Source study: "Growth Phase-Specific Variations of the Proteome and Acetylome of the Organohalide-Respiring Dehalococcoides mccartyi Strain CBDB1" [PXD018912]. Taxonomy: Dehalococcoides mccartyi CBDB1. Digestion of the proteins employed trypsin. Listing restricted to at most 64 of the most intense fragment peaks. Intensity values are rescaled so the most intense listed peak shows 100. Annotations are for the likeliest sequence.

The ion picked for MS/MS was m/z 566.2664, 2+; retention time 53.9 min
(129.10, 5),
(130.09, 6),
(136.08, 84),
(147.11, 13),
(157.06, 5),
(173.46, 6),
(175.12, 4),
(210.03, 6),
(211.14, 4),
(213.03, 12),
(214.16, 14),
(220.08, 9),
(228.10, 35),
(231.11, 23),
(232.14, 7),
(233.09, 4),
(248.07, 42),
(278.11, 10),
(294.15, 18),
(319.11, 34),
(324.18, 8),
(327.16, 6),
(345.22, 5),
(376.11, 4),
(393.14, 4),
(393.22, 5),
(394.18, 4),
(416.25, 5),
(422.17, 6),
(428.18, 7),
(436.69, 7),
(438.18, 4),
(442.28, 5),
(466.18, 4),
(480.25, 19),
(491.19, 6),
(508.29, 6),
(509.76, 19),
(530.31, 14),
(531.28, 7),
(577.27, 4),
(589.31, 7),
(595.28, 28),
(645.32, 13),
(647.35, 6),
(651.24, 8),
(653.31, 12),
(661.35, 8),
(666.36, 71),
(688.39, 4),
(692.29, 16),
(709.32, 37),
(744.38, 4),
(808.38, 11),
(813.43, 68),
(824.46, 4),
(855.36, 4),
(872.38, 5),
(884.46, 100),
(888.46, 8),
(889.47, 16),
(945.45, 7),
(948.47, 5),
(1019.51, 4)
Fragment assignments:
175.12: y1
232.14: y2
345.22: y3
508.29: y4
666.36: y6
813.43: y7
884.46: y8
248.07: b2
319.11: b3
466.18: b4
220.08: a2
438.18: a4
136.08: imm. Y
Match: SC(+57.02)AFTGYLGR
Estimated probability: 99%
PTMs: carbamidomethylation on C2
Chemical formula: C49H74N14O15S
Theoretical neutral mass: 1130.5179 Da
Mass error: +0.3 ppm
Bond coverage: 7 of 9
Precursor neutral mass: 1130.518 Da